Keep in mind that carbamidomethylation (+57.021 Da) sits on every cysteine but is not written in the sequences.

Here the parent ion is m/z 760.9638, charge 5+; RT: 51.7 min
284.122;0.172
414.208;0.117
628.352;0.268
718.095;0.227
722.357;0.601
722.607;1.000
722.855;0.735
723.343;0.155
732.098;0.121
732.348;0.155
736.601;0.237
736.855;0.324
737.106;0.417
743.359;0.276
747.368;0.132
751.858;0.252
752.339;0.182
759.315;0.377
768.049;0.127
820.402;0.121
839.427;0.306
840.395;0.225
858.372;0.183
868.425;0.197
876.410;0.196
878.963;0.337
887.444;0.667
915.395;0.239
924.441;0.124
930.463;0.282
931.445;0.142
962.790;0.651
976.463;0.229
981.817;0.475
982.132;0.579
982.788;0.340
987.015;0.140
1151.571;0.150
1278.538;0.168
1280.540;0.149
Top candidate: EPTSSEQVGPEGSGSAAEESKPILTEEERQEQTKR - high, 90%
PTMs: none; Calculated monoisotopic mass: 3799.7984 Da; Intensity explained: 35%; Bonds covered: 9 of 34; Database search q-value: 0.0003; Source protein: UBX domain-containing protein 1 (LOC113830638, A0A061IF88); Location: 63-97; Taxon: Cricetulus griseus; Measured neutral mass: 3799.783 Da; Order not shown by the fragments: E1-Q7, S15-K21, P22-R35
Annotation: internal GPE (284.122) | internal ERQ (414.208) | b7 (759.315) | y21³⁺ (820.402) | y22³⁺ (839.427) | b8 (858.372) | y23³⁺ (868.425) | y14²⁺ (878.963) | y24³⁺ (887.444) | b9 (915.395) | y25³⁺ (930.463) | y26³⁺ (962.790) | y27³⁺ (981.817)

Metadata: The sample was obtained from Cricetulus griseus. Conditions of this sample: strain: CHO-K1 (monoclonal antibody producing); material: cells; medium: SFM-II; treatment: temperature shift to 31 °C. Proteins were cut into peptides with trypsin. Mass spectrometer Orbitrap Eclipse, fragmentation HCD.